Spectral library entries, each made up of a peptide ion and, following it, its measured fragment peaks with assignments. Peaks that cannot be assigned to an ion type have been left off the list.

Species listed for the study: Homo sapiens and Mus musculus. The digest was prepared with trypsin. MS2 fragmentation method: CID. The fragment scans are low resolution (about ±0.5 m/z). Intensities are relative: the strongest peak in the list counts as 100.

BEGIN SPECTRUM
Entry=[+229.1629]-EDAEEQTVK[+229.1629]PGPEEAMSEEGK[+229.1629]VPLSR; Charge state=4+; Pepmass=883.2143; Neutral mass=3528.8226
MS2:
744.75, 100 "b9 2+"
1021.99, 80 "y17 2+"
1019.70, 56 "y24 3+"
1119.20, 40 "b25 3+"
1058.08, 25 "y25 3+"
987.25, 21 "b21 3+"
474.03, 19 "b2"
1114.74, 18 "y8"
985.36, 18 "y7"
973.04, 18 "y16 2+"
493.27, 17 "y7 2+"
831.74, 15 "y13 2+"
472.16, 14 "y4"
1131.43, 14 "b8"
910.00, 13 "y21 3+"
674.21, 13 "b4"
1273.29, 12 "b19 2+"
952.78, 11 "y22 3+"
967.66, 9 "y7-H2O"
803.25, 9 "b5"
545.30, 8 "b3"
944.92, 8 "y15 2+"
END SPECTRUM
P(correct): 99%